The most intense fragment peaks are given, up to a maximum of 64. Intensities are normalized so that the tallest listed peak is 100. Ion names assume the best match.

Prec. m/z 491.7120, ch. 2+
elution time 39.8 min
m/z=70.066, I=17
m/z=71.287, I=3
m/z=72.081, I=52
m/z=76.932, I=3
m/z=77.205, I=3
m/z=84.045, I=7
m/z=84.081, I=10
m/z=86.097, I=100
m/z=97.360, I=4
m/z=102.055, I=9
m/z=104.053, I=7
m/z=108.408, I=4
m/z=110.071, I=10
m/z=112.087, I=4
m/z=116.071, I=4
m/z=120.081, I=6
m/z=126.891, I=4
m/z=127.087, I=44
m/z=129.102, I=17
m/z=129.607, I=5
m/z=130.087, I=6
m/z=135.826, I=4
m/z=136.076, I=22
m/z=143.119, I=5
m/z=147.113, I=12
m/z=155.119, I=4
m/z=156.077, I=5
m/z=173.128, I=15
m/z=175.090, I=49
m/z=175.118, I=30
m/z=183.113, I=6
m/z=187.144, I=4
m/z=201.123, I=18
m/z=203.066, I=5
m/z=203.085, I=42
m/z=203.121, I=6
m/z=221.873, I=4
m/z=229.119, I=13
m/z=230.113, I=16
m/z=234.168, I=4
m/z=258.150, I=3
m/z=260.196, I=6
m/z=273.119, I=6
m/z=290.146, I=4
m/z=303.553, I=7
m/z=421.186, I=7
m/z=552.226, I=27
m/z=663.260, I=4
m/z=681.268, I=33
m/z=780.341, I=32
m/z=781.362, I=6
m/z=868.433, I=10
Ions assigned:
y1 +R	175.118
y2 +D	290.146
y3 +M	421.186
y4 +M	552.226
y5 +E	681.268
y6 +V	780.341
b2 +AM	203.085
y2-17	273.119
y5-18	663.260
a2	175.090
int. VE-28	201.123
int. VE	229.119
immonium V	72.081
immonium E-18	84.045
immonium E	102.055
immonium M	104.053
immonium R-17	112.087
Peptide matches: {"AMVEMMDR": "near certain, 99%"}
PTMs: none | Error: +1.3 ppm | Intensity explained: 47% | Backbone bonds with an ion: 6 of 7 | Taxon: Bos taurus | Specificity: one end was not made by the enzyme | Stretches of unproven order: A1-M2

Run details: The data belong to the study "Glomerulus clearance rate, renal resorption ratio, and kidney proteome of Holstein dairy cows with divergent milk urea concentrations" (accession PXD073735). Origin (species): Bos taurus. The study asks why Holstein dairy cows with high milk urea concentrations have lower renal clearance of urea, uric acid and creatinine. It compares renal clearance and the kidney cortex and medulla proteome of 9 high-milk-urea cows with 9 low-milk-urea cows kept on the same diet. Sample details: strain: German Holstein; material: kidney cortex and medulla; medium: total mixed ration, 15% crude protein. The digestion used trypsin. Acquired on Q Exactive HF.